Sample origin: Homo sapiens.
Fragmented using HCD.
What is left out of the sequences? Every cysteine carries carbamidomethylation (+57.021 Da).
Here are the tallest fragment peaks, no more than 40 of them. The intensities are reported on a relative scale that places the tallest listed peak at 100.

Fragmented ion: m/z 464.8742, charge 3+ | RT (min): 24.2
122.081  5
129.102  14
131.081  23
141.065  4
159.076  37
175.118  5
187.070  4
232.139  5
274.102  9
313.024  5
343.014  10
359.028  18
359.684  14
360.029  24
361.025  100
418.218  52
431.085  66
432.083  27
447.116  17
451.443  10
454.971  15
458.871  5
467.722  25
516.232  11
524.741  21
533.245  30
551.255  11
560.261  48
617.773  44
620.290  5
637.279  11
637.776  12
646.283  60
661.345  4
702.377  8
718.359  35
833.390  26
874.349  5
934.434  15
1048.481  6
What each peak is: y1 +R (175.118) | y2 +G (232.139) | y3 +W (418.218) | y4 +D (533.245) | y5 +K (661.345) | y6 +G (718.359) | y6^2+ (359.684) | y7 +N[+0.9840] (833.390) | y8 +T (934.434) | y8^2+ (467.722) | y9 +N (1048.481) | y9^2+ (524.741) | y10^2+ +A (560.261) | y11^2+ +D (617.773) | y12^2+ +G (646.283) | b2 +TG (159.076) | b3 +D (274.102) | y9-17^2+ (516.232) | y10-18^2+ (551.255) | y12-18^2+ (637.279) | y12-17^2+ (637.776) | b2-18 (141.065) | a2 (131.081) | p-18^3+ (458.871) | internal-DA (187.070)
Proposed peptide: TGDANTN[+0.9840]GKDWGR
Posterior probability: 99%
Mods: deamidation on N7; Precursor error: -4.2 ppm; Backbone bonds with an ion: 12 of 12; From protein: Protein LYRIC (MTDH, Q86UE4); Protein positions: 326-338; Precursor neutral mass: 1391.601 Da